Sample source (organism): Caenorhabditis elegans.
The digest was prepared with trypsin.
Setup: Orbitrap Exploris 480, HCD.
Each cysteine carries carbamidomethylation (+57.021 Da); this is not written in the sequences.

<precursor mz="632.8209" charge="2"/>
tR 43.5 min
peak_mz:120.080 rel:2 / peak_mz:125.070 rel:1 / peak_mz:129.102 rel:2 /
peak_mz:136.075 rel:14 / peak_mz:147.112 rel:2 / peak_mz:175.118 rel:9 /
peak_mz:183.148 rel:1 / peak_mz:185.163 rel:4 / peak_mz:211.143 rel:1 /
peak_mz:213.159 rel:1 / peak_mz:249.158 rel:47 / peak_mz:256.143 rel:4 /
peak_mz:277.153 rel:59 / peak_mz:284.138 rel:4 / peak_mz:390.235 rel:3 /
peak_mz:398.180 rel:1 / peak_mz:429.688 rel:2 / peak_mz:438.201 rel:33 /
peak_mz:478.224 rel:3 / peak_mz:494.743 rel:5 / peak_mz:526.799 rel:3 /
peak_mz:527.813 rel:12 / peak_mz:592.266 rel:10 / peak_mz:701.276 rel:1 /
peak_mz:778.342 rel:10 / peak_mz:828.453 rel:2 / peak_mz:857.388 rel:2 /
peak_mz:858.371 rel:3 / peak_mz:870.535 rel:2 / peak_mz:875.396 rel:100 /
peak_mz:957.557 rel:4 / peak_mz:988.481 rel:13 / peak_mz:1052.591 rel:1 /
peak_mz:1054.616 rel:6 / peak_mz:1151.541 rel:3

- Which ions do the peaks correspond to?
  y1 +R 175.118
y4 +STD 478.224
y5 +N 592.266
y6 +W 778.342
y7 +P 875.396
y7^2 438.201
y8 +I 988.481
y8^2 494.743
y9 +Y 1151.541
b2 +IY 277.153
b3 +I 390.235
y7-H2O 857.388
y7-NH3 858.371
y7-NH3^2 429.688
a2 249.158
internal IP-CO 183.148
internal IP 211.143
internal PW-CO 256.143
internal PW 284.138
internal PWN 398.180
imm(Y) 136.075

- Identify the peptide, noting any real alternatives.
  - IYIPWNSTDR [99%]

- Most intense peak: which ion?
  What appears at m/z 875.396 is y7, namely the last 7 residues (PWNSTDR), charge 1+.